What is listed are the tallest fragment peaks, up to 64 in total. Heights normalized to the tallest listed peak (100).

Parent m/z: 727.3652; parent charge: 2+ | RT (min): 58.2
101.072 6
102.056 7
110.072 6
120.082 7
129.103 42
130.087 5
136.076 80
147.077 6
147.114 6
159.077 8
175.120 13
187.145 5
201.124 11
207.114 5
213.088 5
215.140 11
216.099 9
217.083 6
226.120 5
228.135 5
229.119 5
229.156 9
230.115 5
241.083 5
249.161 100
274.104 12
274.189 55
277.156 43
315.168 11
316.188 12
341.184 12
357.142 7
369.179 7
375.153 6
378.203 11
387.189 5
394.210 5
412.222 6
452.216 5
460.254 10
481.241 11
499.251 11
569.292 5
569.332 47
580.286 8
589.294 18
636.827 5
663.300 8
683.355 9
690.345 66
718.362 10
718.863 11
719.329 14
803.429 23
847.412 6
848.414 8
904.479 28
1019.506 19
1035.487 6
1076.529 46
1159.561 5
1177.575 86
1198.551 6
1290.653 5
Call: YLTGN[Deamidated]TITEADVR 99%
Calculated mass: 1452.7096 Da | Error: +4.3 ppm | Observed mass: 1452.716 Da
Ions assigned: 102.06 imm. E, 136.08 imm. Y, 159.08 int(TG), 175.12 y1, 187.15 int(LT-CO), 215.14 int(LT), 217.08 int(N[Deamidated]T), 249.16 a2, 274.10 int(TGN[Deamidated]), 274.19 y2, 277.16 b2, 316.19 int(TIT), 375.15 int(TGN[Deamidated]T), 378.20 b3, 387.19 int(LTGN[Deamidated]), 460.25 y4, 580.29 y11-H2O++, 589.29 y5, 636.83 y12-H2O++, 690.35 y6, 718.36 p-H2O++, 718.86 p-H2O++ iso1, 803.43 y7, 848.41 b8-NH3, 904.48 y8, 1019.51 y9, 1076.53 y10, 1159.56 y11-H2O, 1177.58 y11, 1290.65 y12

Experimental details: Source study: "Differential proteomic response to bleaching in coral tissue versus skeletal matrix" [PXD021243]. Protease: trypsin. Instrument and fragmentation method: Q Exactive, HCD.